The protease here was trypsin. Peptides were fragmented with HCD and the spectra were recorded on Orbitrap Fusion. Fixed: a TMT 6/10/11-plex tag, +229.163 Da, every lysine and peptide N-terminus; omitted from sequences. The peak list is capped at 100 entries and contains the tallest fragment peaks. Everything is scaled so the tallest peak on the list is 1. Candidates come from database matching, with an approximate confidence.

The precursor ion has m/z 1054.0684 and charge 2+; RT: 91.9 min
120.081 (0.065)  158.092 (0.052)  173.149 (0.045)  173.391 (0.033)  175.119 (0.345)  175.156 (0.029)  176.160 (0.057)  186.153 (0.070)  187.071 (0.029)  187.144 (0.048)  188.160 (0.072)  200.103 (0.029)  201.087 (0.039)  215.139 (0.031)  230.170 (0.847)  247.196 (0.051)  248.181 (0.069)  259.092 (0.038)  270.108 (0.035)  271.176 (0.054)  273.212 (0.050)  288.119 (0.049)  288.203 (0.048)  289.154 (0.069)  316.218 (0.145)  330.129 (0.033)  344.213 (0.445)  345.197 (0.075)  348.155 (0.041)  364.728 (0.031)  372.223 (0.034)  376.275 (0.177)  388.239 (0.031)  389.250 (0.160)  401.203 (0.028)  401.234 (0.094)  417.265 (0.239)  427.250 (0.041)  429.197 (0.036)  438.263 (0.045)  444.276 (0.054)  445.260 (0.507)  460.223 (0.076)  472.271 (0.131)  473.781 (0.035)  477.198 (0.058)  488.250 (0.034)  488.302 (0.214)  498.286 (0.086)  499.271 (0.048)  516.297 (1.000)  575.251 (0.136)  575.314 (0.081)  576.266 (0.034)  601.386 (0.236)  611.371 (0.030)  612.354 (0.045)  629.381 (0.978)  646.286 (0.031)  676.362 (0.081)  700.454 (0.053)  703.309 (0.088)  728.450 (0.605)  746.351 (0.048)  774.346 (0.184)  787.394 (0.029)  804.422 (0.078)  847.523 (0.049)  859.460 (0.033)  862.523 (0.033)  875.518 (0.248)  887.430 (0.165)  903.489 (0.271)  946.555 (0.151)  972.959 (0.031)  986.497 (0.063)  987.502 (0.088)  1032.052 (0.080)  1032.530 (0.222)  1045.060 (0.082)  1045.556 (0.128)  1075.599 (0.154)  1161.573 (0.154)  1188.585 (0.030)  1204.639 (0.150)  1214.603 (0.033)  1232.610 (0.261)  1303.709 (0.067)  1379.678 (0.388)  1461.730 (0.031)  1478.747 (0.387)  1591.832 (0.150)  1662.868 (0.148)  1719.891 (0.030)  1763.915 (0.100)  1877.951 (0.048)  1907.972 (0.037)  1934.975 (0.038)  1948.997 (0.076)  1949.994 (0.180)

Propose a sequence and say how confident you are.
{"NTAIVFAEEVQTGETLR": "99%"}

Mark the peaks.
b3 516.30 | b4 629.38 | tag ion 230.17 | b5 728.45 | b2 445.26 | b1 344.21 | y12 1379.68 | y13 1478.75 | y1 175.12 | y8 903.49 | y11 1232.61 | b6 875.52 | a2 417.27 | a4 601.39 | y9 1032.53 | a3 488.30 | y3 389.25 | b8 1075.60 | y10 1161.57 | b7 946.56 | y14 1591.83 | b9 1204.64 | y15 1662.87 | a1 316.22 | p-NH3(2+) 1045.56 | y16 1763.92 | b3-H2O 498.29 | p-H2O(2+) 1045.06 | y6 676.36 | y5 575.31 | y7 804.42 | b10 1303.71 | imm F 120.08 | internal-FAEE 477.20 | y2-NH3 271.18 | a5 700.45 | y1-NH3 158.09 | internal-TGE 288.12 | a6 847.52 | y2 288.20 | b3-NH3 499.27 | internal-TL-CO 187.14 | b4-NH3 612.35 | internal-FAE 348.16 | b2-H2O 427.25 | internal-AE 201.09 | internal-EE 259.09 | internal-AEEV 429.20 | internal-TGE-H2O 270.11 | y3-NH3 372.22 | internal-AEE 330.13 | y11-H2O 1214.60 | internal-TL 215.14 | y13-NH3 1461.73 | b4-H2O 611.37 | internal-GE 187.07 | y7-NH3 787.39 | internal-GETL 401.20

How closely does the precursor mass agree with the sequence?
Calculated m/z: 1054.0653; error: +3.0 ppm.

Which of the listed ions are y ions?
y1, y2, y3, y5, y6, y7, y8, y9, y10, y11, y12, y13, y14, y15 and y16.

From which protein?
Nuclear pore membrane glycoprotein 210 (Gp210, A1Z6H7), residues 88 to 104.